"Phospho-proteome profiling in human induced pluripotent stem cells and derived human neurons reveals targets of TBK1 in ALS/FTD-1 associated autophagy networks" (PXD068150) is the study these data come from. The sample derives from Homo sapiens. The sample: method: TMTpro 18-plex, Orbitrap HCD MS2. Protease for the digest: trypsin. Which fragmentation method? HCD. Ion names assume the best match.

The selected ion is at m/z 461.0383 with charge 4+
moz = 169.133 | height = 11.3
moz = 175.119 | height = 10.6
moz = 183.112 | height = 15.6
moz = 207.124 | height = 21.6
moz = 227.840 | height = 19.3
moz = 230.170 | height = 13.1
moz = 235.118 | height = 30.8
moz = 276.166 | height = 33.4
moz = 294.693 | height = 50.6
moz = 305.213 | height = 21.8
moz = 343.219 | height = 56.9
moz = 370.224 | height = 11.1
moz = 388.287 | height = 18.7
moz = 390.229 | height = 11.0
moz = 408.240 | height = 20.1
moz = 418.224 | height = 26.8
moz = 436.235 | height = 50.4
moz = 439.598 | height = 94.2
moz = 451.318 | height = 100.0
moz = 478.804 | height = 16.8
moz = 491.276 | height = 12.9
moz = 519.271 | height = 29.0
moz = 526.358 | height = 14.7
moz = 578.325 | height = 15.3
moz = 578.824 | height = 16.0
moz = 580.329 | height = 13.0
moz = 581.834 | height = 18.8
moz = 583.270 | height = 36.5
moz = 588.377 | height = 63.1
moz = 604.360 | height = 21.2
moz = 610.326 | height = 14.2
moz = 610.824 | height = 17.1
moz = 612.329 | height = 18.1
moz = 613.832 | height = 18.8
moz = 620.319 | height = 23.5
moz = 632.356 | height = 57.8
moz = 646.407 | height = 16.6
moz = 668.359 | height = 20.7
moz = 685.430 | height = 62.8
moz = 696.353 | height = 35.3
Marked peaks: 305.213 is whole tag; 451.318 is y1+; 491.276 is b2+; 526.358 is y4++; 620.319 is b3+
What it could be:
#1 [TMTpro]-ADEVAPAK[TMTpro]K[TMTpro] (strong)
Mods: a TMTpro tag on the N-terminus, a TMTpro tag on K8 and a TMTpro tag on K9
Precursor error: +0.1 ppm
Backbone bonds with an ion: 4 of 8
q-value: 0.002
Protein: ATP-citrate synthase (ACLY, P53396)
Protein positions: 461-469
Species: Homo sapiens